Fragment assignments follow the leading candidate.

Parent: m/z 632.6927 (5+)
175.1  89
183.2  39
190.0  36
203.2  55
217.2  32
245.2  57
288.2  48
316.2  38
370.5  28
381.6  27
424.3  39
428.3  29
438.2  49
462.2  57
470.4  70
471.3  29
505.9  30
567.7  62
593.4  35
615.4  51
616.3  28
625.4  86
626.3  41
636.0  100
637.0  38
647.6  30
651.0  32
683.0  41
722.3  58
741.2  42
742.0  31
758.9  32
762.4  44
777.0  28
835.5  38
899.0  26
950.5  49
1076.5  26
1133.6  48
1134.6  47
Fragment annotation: no ion series assigned
Possible identities: no peptide assigned
Neutral mass: 3158.427 Da

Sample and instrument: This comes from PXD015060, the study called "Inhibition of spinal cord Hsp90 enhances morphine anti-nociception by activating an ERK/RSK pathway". Species sampled: Mus musculus. Sample details: material: spinal cord lysate; extract: SDS-PAGE gel slice, in-gel trypsin digest. Measurements were performed with Orbitrap Fusion Lumos as the instrument. Fragments were measured at unit resolution, so match them within 0.5 m/z.